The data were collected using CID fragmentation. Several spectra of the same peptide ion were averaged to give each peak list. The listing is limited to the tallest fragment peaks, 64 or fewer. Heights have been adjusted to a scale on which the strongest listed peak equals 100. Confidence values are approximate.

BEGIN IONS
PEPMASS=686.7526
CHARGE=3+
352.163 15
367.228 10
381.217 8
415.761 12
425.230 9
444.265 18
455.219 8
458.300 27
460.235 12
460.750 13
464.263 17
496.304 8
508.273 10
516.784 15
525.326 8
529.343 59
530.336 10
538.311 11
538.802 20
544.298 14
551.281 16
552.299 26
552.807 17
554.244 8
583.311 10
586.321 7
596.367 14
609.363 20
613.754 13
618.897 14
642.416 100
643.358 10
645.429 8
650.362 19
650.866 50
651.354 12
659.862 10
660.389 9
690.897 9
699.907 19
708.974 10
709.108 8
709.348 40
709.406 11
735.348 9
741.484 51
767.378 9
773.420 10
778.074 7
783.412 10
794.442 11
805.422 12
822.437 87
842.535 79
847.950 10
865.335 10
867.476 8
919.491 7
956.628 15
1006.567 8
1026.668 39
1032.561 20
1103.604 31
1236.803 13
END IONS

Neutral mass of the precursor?
With 1.00728 as the proton mass, (m/z − 1.00728) × 3 = 2057.236 Da.

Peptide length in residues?
20 residues in total.

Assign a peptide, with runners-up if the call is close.
1. VHNISTGLPLAITVLAGILR (0.99)

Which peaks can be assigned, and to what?
y4 458.300
b9^2 460.235
b4 464.263
PLAIT internal 496.304
b10-NH3^2 508.273
b10^2 516.784
y5 529.343
b5 551.281
b11^2 552.299
b11^2 isotope 552.807
y12^2 618.897
y6 642.416
b13-H2O^2 650.362
b13-NH3^2 650.866
b14-H2O^2 699.907
b7 709.348
y7 741.484
a8 794.442
b8-NH3 805.422
b8 822.437
y8 842.535
b9 919.491
y10 1026.668
b10 1032.561
b11 1103.604
y12 1236.803

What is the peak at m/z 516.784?
The signal at m/z 516.784 corresponds to b10^2, namely the first 10 residues (VHNISTGLPL), charge 2+.

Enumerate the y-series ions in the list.
y4, y5, y6, y7, y8, y10 and y12.

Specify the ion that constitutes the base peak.
The annotation at m/z 642.416 is y6, which stands for the last 6 residues (LAGILR), charge 1+.

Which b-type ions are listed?
b4, b5, b7, b8, b9, b10 and b11.